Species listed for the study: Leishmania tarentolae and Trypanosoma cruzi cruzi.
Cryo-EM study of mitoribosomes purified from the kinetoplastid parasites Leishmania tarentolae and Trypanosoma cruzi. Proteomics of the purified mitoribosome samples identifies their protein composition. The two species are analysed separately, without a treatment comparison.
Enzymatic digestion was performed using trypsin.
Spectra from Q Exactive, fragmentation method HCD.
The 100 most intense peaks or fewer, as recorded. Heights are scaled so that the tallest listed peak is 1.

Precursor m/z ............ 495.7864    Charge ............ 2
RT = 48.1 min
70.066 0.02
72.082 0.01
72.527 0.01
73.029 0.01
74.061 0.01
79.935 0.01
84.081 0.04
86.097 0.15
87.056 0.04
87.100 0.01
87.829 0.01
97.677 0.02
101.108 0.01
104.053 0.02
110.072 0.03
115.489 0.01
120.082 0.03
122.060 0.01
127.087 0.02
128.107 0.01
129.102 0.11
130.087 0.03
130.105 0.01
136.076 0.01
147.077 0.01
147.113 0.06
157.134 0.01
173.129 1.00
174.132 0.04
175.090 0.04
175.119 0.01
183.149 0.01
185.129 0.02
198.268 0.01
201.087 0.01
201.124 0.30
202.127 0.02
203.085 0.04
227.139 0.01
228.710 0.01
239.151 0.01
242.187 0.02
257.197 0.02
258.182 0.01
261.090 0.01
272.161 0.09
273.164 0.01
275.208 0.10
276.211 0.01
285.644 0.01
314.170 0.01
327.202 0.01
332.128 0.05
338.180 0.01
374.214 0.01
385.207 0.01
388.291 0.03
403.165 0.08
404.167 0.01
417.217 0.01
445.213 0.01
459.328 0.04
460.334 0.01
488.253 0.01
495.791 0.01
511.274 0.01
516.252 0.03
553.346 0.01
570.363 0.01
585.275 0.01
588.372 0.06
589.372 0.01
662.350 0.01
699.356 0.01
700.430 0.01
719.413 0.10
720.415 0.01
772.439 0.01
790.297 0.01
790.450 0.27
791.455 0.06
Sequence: SLAMEAIKK (confidence 0.99)
Mods: none
Chemical formula: C43H79N11O13S
Backbone bonds with an ion: 7 of 8
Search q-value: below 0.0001
Protein match: Uncharacterized protein (LtaPh_2005800, A0A640KL05)
Position in protein: 32-40
Observed mass: 989.558 Da
Residues the ladder does not order: S1-L2
Peak identities: 84.081 = K-NH3 immonium, 86.097 = L/I immonium, 87.100 = L/I immonium 13C, 101.108 = K immonium, 104.053 = M immonium, 129.102 = y1-H2O, 130.087 = y1-NH3, 130.105 = y1-H2O 13C, 147.113 = y1, 157.134 = internal LA-CO, 173.129 = a2, 174.132 = a2 13C, 175.090 = internal AM-CO, 185.129 = internal LA, 201.087 = internal EA, 201.124 = b2, 202.127 = b2 13C, 203.085 = internal AM, 242.187 = internal IK, 257.197 = y2-H2O, 258.182 = y2-NH3, 261.090 = internal ME, 272.161 = b3, 273.164 = b3 13C, 275.208 = y2, 276.211 = y2 13C, 314.170 = internal EAI, 332.128 = internal AME, 388.291 = y3, 403.165 = internal AMEA, 404.167 = internal AMEA 13C, 445.213 = internal LAME, 459.328 = y4, 460.334 = y4 13C, 570.363 = y5-H2O, 585.275 = b6-H2O, 588.372 = y5, 589.372 = y5 13C, 719.413 = y6, 720.415 = y6 13C, 772.439 = y7-H2O, 790.450 = y7, 791.455 = y7 13C
Apparently also in the isolation window: VRPLSFSSTHAQR, charge 3, m/z 495.94; its peaks: 175.119 = y1, 374.214 = y3, 511.274 = y4, 553.346 = b5, 699.356 = y6